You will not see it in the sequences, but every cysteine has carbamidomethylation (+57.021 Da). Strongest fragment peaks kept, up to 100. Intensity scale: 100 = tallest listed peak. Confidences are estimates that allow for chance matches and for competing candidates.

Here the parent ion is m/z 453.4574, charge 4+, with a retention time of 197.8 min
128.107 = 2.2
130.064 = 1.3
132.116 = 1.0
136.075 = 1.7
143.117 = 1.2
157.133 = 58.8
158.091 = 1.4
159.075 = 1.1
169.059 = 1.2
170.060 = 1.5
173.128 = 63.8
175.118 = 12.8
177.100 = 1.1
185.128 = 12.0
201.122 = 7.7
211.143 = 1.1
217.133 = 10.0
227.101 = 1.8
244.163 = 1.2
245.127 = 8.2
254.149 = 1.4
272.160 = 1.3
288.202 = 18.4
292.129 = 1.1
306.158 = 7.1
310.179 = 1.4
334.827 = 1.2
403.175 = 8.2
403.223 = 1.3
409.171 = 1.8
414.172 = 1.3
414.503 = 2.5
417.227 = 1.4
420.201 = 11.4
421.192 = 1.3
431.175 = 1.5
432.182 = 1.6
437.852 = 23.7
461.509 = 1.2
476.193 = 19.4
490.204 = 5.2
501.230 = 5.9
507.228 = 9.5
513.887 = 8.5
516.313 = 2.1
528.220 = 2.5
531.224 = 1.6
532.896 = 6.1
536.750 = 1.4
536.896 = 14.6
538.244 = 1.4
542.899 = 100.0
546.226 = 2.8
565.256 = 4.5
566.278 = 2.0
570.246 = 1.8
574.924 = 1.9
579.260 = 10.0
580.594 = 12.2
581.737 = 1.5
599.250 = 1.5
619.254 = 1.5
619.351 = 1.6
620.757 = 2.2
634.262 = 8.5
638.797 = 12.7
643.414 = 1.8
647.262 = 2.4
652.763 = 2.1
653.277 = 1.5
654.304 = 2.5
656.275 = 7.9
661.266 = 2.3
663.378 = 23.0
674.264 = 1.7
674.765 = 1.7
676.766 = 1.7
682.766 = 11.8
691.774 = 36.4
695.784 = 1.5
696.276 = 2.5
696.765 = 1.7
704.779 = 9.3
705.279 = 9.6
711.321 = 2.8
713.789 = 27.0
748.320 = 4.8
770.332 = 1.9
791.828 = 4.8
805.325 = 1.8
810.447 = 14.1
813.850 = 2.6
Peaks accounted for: no assignments
Suggested sequence: no peptide assigned
Measured neutral mass: 1809.800 Da

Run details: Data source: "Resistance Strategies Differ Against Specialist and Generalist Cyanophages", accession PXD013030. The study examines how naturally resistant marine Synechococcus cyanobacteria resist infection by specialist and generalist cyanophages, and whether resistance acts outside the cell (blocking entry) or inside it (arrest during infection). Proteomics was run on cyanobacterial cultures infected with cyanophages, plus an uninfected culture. Proteolytic enzyme: trypsin. Acquisition details: instrument Q Exactive, fragmentation HCD.